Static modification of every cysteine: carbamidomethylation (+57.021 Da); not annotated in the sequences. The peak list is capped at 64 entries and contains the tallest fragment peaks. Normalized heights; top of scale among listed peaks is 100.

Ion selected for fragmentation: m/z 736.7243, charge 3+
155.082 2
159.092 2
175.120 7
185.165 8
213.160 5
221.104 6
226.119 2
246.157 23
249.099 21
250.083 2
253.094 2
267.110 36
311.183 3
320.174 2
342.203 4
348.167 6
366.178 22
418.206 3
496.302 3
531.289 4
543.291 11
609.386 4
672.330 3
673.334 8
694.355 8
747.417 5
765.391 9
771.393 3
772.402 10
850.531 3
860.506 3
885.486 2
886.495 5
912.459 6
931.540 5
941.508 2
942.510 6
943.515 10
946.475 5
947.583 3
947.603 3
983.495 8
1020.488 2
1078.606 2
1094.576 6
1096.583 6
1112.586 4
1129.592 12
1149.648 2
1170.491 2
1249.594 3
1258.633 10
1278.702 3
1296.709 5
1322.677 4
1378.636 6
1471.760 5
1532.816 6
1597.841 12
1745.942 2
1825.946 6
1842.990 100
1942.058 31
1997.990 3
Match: EHVPGRPLPEIAFAYLGDAR - near certain
Modifications: none
Molecular formula: C101H154N28O28
Theoretical neutral mass: 2207.1487 Da
Precursor mass error: +1.1 ppm
Source protein: Ornithine carbamoyltransferase (argF, A0ABY3YWB8)
Residues: 148-167
Protein's organism: Streptomyces rimosus
Measured neutral mass: 2207.151 Da
Ion assignments:
internal PG 155.082
y1 175.120
y2 246.157
b2-H2O 249.099
b2 267.110
internal PGR 311.183
b3-H2O 348.167
b3 366.178
y4 418.206
y5 531.289
y6 694.355
y7 765.391
b8 886.495
y8 912.459
y9 983.495
b10-H2O 1094.576
y10 1096.583
b10 1112.586
b12-H2O 1278.702
b12 1296.709
y12 1322.677
y14 1532.816
y16 1745.942
y17 1842.990
y18 1942.058

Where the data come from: Derived from Streptomyces rimosus subsp. rimosus. Sample conditions: material: cells. Digestion enzyme: trypsin. The peptides were measured on Q Exactive HF. Fragments with a clear isotope pattern were recalculated as singly charged ions.